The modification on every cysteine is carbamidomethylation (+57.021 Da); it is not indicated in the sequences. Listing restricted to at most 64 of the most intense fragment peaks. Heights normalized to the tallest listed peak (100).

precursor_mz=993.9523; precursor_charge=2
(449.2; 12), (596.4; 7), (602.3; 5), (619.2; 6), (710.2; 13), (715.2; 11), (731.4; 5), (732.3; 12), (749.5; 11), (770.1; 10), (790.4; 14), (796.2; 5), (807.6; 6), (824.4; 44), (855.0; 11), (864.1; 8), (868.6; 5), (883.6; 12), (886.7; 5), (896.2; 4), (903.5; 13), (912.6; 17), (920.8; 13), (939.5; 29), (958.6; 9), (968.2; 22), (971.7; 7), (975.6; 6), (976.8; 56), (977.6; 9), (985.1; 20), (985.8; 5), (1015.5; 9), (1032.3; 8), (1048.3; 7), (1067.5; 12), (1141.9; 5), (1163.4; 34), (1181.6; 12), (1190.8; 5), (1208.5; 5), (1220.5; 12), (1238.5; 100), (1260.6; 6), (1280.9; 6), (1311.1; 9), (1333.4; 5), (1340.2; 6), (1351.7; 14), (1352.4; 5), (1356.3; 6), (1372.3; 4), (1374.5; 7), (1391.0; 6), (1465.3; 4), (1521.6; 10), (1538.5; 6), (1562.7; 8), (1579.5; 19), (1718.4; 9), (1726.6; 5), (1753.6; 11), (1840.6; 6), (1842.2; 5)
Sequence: YPFNNLGNQDNNFSQSK
Assignment confidence: 99%
Modifications: none
Elemental formula: C86H123N25O30
Monoisotopic mass: 1985.8868 Da
Precursor error: +1.6 ppm
Share of listed intensity explained: 62%
Bonds covered: 14 of 16
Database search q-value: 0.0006
Source protein: Tubuliform egg casing silk strands structural domain-containing protein (NPIL_571941, A0A8X6MY14)
Taxon: Nephila pilipes
Peak identities:
y4 449.2
y5 596.4
y6 710.2
y7 824.4
y8 939.5
y9 1067.5
y10 1181.6
y11 1238.5
y12 1351.7
y14 1579.5
y14 2+ 790.4
y15 1726.6
y15 2+ 864.1
y16 2+ 912.6
b6 749.5
b10 1163.4
b13 1538.5
b15 1753.6
b16 1840.6
y11-H2O 1220.5
y14-NH3 1562.7
y15-H2O 2+ 855.0
b5-NH3 619.2
b6-H2O 731.4
b6-NH3 732.3
b11-NH3 1260.6
b12-NH3 1374.5
b13-NH3 1521.6
b8-NH3 or y16-H2O 2+ 903.5
p-H2O 2+ 985.1

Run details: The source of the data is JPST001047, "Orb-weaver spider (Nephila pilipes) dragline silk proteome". The sample is from Nephila pilipes. The digesting enzyme was trypsin. The peptides were measured on LTQ Orbitrap. Expect fragment mass errors of up to 0.5 m/z.